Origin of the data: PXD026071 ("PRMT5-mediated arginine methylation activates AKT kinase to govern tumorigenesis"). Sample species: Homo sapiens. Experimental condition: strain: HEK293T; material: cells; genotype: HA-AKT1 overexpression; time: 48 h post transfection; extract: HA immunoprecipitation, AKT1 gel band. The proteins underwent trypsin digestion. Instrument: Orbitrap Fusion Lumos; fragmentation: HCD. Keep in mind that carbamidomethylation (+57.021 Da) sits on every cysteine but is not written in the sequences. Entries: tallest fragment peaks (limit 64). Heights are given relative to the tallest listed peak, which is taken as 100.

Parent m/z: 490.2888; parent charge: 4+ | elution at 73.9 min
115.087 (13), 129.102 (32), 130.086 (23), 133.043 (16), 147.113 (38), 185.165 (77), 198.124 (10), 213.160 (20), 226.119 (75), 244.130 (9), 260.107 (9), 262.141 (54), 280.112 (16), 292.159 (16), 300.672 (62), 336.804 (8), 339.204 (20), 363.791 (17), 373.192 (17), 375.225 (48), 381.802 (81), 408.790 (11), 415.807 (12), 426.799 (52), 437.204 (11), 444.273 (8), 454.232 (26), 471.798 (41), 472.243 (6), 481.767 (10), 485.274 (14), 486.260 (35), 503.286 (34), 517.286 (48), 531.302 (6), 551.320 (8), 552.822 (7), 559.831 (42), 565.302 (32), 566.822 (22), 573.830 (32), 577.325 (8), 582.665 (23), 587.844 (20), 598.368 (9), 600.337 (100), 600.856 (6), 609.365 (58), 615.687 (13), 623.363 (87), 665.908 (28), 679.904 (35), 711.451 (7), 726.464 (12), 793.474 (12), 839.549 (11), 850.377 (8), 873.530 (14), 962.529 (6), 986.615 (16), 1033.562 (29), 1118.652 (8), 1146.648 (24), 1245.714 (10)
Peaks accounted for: 147.113 y1; 262.141 y2; 375.225 y3; 503.286 y4; 600.337 y5; 300.672 y5(2+); 793.474 y13(2+); 582.665 y14(3+); 615.687 y15(3+); 213.160 b2; 373.192 b3; 587.844 b9(2+); 1245.714 b10; 623.363 b10(2+); 679.904 b11(2+); 129.102 y1-H2O; 130.086 y1-NH3; 244.130 y2-H2O; 485.274 y4-H2O; 486.260 y4-NH3; 292.159 y5-NH3(2+); 185.165 a2; 198.124 int. PQ-CO; 226.119 int. PQ; 260.107 int. VC; 339.204 int. IPQ; 454.232 int. PQID; 133.043 imm. C(cam)
Rank 1: LVCFKKRIEAIPQIDK - 0.99
Elemental formula: C89H152N24O23S
Share of listed intensity explained: 56%
Backbone bonds with an ion: 10 of 15
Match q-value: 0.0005
Order taken from the database: F4-E9